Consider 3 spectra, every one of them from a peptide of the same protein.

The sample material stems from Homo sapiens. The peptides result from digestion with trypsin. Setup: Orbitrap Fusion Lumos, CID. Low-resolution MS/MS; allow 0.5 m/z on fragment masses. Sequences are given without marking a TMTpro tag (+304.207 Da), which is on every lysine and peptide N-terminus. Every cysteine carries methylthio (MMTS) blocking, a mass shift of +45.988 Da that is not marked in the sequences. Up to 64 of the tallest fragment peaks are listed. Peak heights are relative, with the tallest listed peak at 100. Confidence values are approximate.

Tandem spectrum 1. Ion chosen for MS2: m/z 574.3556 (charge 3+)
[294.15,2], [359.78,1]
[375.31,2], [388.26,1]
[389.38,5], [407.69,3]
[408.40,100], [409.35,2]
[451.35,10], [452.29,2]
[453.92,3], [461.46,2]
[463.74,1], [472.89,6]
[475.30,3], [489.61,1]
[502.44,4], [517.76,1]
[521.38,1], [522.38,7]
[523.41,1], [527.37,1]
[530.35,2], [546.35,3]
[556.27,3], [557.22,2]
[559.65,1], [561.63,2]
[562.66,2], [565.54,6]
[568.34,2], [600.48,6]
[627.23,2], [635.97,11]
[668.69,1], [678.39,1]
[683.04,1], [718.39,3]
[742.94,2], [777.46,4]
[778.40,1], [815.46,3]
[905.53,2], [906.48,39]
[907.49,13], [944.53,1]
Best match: IM(+15.99)LVEPPVAK
Reliability: 0.99
Interpreted peaks: 451.35 y1, 718.39 y4, 815.46 y5, 408.40 y5++, 472.89 y6++, 777.46 b4, 906.48 b5, 453.92 b5++, 502.44 b6++, 600.48 b8++, 635.97 b9++, 452.29 y1 isotope, 778.40 b4 isotope, 907.49 b5 isotope

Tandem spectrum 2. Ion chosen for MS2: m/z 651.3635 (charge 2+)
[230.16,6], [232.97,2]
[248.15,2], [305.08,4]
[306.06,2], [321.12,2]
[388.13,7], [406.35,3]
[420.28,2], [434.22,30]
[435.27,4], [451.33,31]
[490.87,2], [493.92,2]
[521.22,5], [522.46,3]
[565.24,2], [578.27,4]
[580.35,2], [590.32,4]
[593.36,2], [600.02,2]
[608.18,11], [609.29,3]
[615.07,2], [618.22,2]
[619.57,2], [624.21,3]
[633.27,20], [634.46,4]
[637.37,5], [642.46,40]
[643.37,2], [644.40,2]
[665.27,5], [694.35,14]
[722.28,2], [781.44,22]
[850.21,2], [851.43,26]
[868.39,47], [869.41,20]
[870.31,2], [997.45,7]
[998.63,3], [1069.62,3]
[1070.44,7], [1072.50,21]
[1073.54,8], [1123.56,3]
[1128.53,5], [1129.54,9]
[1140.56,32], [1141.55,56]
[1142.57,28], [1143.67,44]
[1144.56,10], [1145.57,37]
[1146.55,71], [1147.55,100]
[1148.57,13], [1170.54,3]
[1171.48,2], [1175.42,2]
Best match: ESSGGEK
Reliability: 0.99
Interpreted peaks: 451.33 y1, 637.37 y3, 694.35 y4, 781.44 y5, 868.39 y6, 434.22 b1, 521.22 b2, 608.18 b3, 665.27 b4, 722.28 b5, 590.32 b3-H2O, 406.35 a1, 851.43 b6 or y6-NH3, 642.46 p-H2O++, 435.27 b1 isotope, 609.29 b3 isotope, 869.41 y6 isotope

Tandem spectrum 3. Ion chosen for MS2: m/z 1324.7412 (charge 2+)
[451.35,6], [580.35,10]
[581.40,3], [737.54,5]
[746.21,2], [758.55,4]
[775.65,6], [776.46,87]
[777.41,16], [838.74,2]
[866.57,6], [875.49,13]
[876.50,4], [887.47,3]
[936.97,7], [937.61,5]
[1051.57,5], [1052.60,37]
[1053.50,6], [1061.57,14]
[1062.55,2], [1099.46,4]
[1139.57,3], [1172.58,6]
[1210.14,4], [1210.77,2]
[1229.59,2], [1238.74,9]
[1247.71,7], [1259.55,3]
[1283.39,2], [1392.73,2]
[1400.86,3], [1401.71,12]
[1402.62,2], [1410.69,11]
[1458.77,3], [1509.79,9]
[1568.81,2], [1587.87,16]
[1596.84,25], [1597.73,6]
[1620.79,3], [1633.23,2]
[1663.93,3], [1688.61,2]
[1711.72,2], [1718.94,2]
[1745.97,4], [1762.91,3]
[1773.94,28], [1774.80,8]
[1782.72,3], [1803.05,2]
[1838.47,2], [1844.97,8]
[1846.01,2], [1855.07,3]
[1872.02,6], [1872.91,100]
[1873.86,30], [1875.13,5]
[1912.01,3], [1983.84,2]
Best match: KEADSVYGEWVPVEK
Reliability: 0.99
Interpreted peaks: 451.35 y1, 580.35 y2, 776.46 y4, 875.49 y5, 1061.57 y6, 1247.71 y8, 1410.69 y9, 1509.79 y10, 1596.84 y11, 1711.72 y12, 1912.01 y14, 737.54 b1, 866.57 b2, 937.61 b3, 1052.60 b4, 1139.57 b5, 1238.74 b6, 1401.71 b7, 1458.77 b8, 1587.87 b9, 1773.94 b10, 887.47 b10++, 1872.91 b11, 936.97 b11++, 758.55 y4-H2O, 1172.58 y7-H2O, 1229.59 y8-H2O, 1392.73 y9-H2O, 1855.07 b11-H2O, 1210.77 a6, 1745.97 a10, 1844.97 a11, 581.40 y2 isotope, 777.41 y4 isotope, 876.50 y5 isotope, 1053.50 b4 isotope, 1062.55 y6 isotope, 1402.62 b7 isotope, 1597.73 y11 isotope, 1774.80 b10 isotope, 1873.86 b11 isotope

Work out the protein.
Protein SON (SON, P18583).